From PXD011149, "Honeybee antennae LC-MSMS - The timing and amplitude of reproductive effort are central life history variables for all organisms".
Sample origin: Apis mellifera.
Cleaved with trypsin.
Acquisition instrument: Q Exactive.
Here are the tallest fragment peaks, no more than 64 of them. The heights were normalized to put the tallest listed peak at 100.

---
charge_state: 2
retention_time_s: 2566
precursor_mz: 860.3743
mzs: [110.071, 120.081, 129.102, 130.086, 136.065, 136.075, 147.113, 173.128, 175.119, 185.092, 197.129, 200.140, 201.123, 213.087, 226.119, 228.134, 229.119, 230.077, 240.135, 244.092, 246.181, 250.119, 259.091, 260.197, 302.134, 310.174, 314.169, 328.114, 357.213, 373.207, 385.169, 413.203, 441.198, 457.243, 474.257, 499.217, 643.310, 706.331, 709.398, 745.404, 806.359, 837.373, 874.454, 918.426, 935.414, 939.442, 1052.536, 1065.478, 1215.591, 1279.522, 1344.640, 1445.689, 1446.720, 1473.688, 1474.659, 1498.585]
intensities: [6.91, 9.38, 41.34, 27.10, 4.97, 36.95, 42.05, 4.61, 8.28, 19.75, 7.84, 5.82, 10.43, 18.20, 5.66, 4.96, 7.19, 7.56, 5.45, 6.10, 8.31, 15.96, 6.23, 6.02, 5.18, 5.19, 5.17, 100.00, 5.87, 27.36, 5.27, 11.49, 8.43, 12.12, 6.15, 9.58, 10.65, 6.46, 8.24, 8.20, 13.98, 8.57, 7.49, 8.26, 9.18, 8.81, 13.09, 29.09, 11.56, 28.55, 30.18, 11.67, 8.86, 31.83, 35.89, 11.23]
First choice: PDDISQEEYGEFYK, secure
Mods: none | Molecular formula: C77H106N16O29 | Calculated mass: 1718.7312 Da | Precursor error: +1.7 ppm | Organism: Apis mellifera | Neutral mass: 1718.734 Da | Order taken from the database: P1-D2, S5-E7, E8-Y9, G10-E11
Fragment annotation: 120.081: immonium F, 129.102: y1-H2O, 130.086: y1-NH3, 136.075: immonium Y, 147.113: y1, 173.128: IS-CO internal, 185.092: a2, 201.123: IS internal, 213.087: b2, 229.119: DI internal, 259.091: EE internal, 310.174: y2, 328.114: b3, 413.203: a4, 441.198: b4, 457.243: y3, 643.310: y5, 935.414: y7